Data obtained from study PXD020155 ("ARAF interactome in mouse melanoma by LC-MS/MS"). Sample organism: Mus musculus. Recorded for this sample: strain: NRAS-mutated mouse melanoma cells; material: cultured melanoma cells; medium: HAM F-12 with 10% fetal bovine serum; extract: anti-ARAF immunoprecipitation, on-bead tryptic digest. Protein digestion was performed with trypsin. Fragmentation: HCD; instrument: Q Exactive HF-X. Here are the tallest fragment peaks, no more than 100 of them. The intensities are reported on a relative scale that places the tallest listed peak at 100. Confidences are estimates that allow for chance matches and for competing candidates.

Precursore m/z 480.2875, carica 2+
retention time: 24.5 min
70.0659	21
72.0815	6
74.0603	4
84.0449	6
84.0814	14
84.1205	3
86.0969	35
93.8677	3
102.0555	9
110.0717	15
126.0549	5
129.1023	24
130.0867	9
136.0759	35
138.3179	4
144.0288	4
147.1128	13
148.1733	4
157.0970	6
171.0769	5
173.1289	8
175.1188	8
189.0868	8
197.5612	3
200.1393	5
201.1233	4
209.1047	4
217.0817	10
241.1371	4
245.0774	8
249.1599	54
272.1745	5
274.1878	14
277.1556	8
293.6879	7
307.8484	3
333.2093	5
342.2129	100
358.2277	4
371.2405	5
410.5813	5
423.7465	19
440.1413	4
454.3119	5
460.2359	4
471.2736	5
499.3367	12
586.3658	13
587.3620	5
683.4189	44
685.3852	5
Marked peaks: y_1 +R = 175.1188; y_2 +P = 272.1745; y_3 +V = 371.2405; y_4 +K = 499.3367; y_5 +S = 586.3658; y_5 2+ = 293.6879; y_6 +P = 683.4189; y_6 2+ = 342.2129; y_7 2+ +Y = 423.7465; b_2 +IY = 277.1556; y_6-H2O 2+ = 333.2093; a_2 = 249.1599; P immonium = 70.0659; V immonium = 72.0815; K-NH3 immonium = 84.0814; L/I immonium = 86.0969; Y immonium = 136.0759
Call: IYPSKVPR
Certainty: secure, 99%
Mods: none | Calculated monoisotopic mass: 958.5600 Da | Share of listed intensity explained: 64% | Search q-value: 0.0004 | Source protein: WAS/WASL-interacting protein family member 3 (Wipf3, P0C7L0) | Protein positions: 443-450 | Measured neutral mass: 958.560 Da | Residues the ladder does not order: none